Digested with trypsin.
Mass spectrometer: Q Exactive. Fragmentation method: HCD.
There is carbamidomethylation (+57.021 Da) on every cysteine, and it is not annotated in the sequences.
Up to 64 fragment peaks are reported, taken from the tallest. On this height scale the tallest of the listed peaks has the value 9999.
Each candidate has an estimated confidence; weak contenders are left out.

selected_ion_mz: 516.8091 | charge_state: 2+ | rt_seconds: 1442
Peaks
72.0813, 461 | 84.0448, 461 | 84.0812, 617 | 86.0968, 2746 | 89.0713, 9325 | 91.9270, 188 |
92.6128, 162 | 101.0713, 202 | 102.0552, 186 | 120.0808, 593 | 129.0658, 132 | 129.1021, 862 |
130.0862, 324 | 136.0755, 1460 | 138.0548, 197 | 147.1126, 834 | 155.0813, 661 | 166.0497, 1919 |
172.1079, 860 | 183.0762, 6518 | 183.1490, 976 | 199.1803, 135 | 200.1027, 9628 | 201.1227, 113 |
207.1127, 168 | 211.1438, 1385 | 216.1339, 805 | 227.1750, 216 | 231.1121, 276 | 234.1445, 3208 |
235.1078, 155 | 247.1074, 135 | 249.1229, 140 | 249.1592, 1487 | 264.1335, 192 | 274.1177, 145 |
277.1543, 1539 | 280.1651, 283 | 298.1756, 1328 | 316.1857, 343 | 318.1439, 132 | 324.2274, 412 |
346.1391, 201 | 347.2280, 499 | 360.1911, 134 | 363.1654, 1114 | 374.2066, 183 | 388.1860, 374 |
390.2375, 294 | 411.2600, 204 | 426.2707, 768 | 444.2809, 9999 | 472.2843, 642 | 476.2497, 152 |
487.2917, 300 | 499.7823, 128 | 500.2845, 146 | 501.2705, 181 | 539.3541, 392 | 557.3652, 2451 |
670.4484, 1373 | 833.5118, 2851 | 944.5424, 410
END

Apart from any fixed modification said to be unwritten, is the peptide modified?
No modifications to list.

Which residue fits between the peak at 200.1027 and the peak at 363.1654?
Observed 163.0627, residue mass 163.0633, matched to tyrosine (Y).

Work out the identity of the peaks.
y_1	147.11
y_2	234.14
y_3	347.23
y_4	444.28
y_5	557.37
y_6	670.45
y_7	833.51
b_2	200.10
b_3	363.17
b_4	476.25
y_1-H2O	129.10
y_1-NH3	130.09
y_2-H2O	216.13
y_4-H2O	426.27
y_5-H2O	539.35
y_8-NH3	944.54
y_8-H2O^2+	472.28
b_2-NH3	183.08
b_3-NH3	346.14
a_2	172.11
internal-LP-CO	183.15
internal-IL-CO	199.18
internal-LS	201.12
internal-LP	211.14
internal-IL	227.18
internal-YI-CO	249.16
internal-YI	277.15
internal-PLS-H2O	280.17
internal-PLS	298.18
internal-ILP	324.23
internal-YIL	390.24
internal-LPLS	411.26
internal-YILP	487.29
imm. Q-NH3	84.04
imm. K-NH3	84.08
imm. L/I	86.10
imm. Q	101.07
imm. Y	136.08

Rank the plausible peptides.
AQYILPLSK
Probability correct: 99%

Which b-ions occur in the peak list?
b2, b3 and b4.